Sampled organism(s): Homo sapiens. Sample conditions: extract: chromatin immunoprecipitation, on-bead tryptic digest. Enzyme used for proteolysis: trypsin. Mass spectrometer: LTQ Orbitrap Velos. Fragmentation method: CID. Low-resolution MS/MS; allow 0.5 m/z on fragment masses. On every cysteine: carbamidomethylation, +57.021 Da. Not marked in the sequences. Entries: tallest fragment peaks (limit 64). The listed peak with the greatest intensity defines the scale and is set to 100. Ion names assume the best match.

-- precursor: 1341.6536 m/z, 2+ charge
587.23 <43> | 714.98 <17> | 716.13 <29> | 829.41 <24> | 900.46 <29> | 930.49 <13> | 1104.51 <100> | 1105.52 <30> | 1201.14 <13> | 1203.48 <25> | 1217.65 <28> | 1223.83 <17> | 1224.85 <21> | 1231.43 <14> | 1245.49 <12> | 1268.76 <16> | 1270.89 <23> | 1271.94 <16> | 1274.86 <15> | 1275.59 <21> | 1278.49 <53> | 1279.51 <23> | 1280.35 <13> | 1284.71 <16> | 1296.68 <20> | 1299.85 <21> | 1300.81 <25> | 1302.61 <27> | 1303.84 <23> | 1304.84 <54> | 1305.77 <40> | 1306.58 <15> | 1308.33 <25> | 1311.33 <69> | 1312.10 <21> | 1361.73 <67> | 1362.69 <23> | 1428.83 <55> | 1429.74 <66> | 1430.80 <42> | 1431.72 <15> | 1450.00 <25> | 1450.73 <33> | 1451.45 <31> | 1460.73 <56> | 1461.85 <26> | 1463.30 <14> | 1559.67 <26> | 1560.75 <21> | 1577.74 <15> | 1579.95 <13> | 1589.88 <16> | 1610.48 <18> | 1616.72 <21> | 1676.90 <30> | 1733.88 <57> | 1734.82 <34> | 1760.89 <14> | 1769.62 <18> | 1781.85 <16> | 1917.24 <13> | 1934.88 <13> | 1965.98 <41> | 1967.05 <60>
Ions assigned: 587.23 (y6), 829.41 (y8), 900.46 (y9), 1104.51 (y11), 1217.65 (y12), 1304.84 (y13), 1361.73 (y14), 1460.73 (y15), 1589.88 (y16), 1676.90 (y17), 1733.88 (y18), 1577.74 (b16), 1781.85 (b18), 1965.98 (b20), 930.49 (b9-H2O), 1203.48 (b12-H2O), 1302.61 (b13-H2O), 1559.67 (b16-H2O), 1616.72 (b17-H2O), 1105.52 (y11 M+1), 1305.77 (y13 M+1), 1362.69 (y14 M+1), 1461.85 (y15 M+1), 1560.75 (b16-H2O M+1), 1734.82 (y18 M+1), 1967.05 (b20 M+1)
Match: SADFVVESIGSEVGSLGFAIEGPSQAK via the M+1 peak (confidence 90%)
Molecular formula: C118H185N29O42; Calculated mass: 2680.3232 Da; Cleavages seen: 12 of 26; Protein: Filamin-B (FLNB, O75369); Organism: Homo sapiens; Precursor neutral mass: 2681.293 Da (M+1 peak); Residues the ladder does not order: S1-I9, G17-F18, G22-K27